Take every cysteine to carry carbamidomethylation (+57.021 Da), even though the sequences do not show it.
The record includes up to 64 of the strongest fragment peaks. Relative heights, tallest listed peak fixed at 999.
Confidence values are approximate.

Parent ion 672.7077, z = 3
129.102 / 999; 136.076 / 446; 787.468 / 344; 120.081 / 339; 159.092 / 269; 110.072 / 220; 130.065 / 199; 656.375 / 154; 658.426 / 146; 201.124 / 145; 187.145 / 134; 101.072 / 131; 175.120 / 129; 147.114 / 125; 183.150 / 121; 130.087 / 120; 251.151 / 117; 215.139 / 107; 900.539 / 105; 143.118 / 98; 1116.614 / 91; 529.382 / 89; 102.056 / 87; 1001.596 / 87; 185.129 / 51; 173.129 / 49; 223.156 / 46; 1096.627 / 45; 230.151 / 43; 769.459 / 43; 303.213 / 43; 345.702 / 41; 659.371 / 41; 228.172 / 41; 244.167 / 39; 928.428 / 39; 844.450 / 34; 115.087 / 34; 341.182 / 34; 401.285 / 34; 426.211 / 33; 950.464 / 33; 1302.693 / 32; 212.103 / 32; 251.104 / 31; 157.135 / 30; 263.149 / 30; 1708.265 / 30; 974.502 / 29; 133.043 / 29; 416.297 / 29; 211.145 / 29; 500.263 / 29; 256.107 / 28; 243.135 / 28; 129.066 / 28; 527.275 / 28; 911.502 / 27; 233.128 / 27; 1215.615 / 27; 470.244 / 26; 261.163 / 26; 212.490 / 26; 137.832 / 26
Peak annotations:
147.114: y1
303.213: y2
416.297: y3
529.382: y4
658.426: y5
787.468: y6
900.539: y7
1001.596: y8
1116.614: y9
1302.693: y10
844.450: y13^2
228.172: b2
129.102: y1-H2O
130.087: y1-NH3
769.459: y6-H2O
211.145: b2-NH3
101.072: Imm-Q
102.056: Imm-E
159.092: Imm-W
Putative IDs: {"KVTKEQWDTIEELIRK": "near certain, 99%"}
Modified residues: none; Formula: C90H150N24O28; Calculated mass: 2015.1051 Da; Explained intensity: 46%; Bond coverage: 12 of 15; Protein match: 2,4-dienoyl-CoA reductase [(3E)-enoyl-CoA-producing], mitochondrial (DECR1, Q16698); Taxon: Homo sapiens; Measured neutral mass: 2015.101 Da; Order taken from the database: K1-V2, K4-Q6

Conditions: The sample derives from Homo sapiens. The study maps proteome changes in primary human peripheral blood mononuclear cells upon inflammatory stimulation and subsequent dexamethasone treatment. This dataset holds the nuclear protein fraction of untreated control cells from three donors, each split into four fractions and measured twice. Experimental condition: material: peripheral blood mononuclear cells; treatment: untreated control; extract: nuclear proteins; method: Q Exactive LC-MS/MS. Proteolysis: trypsin. Fragmentation: HCD.